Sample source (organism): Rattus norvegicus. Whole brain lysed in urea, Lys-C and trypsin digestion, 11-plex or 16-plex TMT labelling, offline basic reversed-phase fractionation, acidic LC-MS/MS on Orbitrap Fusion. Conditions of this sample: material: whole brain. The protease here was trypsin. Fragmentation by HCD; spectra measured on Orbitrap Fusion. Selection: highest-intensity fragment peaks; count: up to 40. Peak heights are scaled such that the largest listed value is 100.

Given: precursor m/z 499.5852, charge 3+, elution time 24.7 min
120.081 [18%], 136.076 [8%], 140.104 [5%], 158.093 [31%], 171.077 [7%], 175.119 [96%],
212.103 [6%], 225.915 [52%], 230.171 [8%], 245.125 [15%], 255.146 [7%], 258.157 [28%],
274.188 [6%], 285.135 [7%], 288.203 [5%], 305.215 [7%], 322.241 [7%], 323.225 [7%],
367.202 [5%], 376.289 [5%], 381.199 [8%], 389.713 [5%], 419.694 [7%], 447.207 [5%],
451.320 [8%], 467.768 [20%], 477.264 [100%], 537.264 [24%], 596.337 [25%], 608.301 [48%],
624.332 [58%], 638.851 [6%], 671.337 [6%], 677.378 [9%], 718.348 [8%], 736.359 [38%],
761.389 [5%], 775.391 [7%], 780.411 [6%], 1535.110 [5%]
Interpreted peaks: y1 = 175.119, y5 = 537.264, y6 = 608.301, y7 = 736.359, b2 = 477.264, b3 = 624.332, b4 = 761.389, b4++ = 381.199, y1-NH3 = 158.093, y2-NH3 = 245.125, y7-H2O = 718.348, a3 = 596.337, int FH = 285.135, Imm-F = 120.081, tag ion = 305.215
Peptide call: [TMTpro]-GDFHQASTSSR, firm
Calculated monoisotopic mass: 1495.7340 Da | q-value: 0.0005 | Protein match: Synapse differentiation-inducing gene protein 1 (Syndig1, Q58DZ9) | Position in protein: 214-224 | Species: Rattus norvegicus | Order not fixed by the main ion series: G1-D2, S7-S10